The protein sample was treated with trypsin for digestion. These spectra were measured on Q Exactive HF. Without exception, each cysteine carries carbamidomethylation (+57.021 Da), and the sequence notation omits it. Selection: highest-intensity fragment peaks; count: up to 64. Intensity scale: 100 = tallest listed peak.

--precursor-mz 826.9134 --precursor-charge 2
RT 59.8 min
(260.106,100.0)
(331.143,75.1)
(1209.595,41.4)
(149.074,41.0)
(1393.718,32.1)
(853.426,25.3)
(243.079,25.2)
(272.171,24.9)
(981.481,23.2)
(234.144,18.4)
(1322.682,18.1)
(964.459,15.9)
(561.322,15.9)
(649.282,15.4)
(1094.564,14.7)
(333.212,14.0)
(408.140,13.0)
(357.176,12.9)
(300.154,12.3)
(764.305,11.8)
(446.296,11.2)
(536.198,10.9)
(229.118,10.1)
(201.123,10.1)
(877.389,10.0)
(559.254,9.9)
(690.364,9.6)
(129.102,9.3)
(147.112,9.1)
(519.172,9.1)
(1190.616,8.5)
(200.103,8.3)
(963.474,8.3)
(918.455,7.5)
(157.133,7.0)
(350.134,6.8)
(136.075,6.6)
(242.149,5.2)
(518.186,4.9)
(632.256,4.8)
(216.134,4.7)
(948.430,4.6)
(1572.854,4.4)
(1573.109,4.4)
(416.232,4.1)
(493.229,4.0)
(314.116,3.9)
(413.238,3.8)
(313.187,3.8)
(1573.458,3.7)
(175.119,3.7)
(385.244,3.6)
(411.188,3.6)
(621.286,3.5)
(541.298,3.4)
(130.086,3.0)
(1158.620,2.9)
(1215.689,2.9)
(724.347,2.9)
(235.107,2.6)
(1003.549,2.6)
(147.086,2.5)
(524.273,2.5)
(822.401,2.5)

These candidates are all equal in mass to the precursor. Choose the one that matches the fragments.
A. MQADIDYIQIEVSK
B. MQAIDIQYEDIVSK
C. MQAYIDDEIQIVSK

Selected: B, MQAIDIQYEDIVSK.

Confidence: 0.99
Identified fragments:
* 260.106 = b2
* 331.143 = b3
* 1209.595 = y10
* 1393.718 = y12
* 853.426 = y7
* 243.079 = b2-NH3
* 981.481 = y8
* 234.144 = y2
* 1322.682 = y11
* 964.459 = y8-NH3
* 561.322 = y5
* 1094.564 = y9
* 333.212 = y3
* 408.140 = int. YED
* 357.176 = int. DIQ
* 300.154 = int. AID
* 446.296 = y4
* 536.198 = int. QYED
* 229.118 = int. ID
* 201.123 = int. ID-CO
* 559.254 = b5
* 690.364 = y6
* 129.102 = y1-H2O
* 147.112 = y1
* 200.103 = int. QA
* 136.075 = Y immonium
* 242.149 = int. IQ
* 216.134 = y2-H2O
* 314.116 = b3-NH3
* 413.238 = int. AIDI
* 313.187 = int. QAI
* 130.086 = y1-NH3